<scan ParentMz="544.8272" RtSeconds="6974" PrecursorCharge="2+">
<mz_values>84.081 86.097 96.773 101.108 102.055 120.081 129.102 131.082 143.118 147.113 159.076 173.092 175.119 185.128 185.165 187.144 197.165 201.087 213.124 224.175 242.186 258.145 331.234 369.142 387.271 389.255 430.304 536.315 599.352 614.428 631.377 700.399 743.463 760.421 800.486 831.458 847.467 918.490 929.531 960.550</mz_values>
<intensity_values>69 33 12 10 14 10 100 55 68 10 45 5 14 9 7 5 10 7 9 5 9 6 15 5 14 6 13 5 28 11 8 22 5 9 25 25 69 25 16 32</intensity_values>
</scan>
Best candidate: KLFTPDLVR 0.99
Formula: C51H85N13O13
Monoisotopic mass: 1087.6390 Da
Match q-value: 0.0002
What each peak is:
175.119	y1
387.271	y3
599.352	y5
700.399	y6
847.467	y7
960.550	y8
242.186	b2
389.255	b3
224.175	b2-H2O
101.108	a1
536.315	p-NH3++
84.081	imm. K-NH3
86.097	imm. L/I
120.081	imm. F

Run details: Proteolysis was carried out with trypsin. These are HCD spectra acquired on Q Exactive.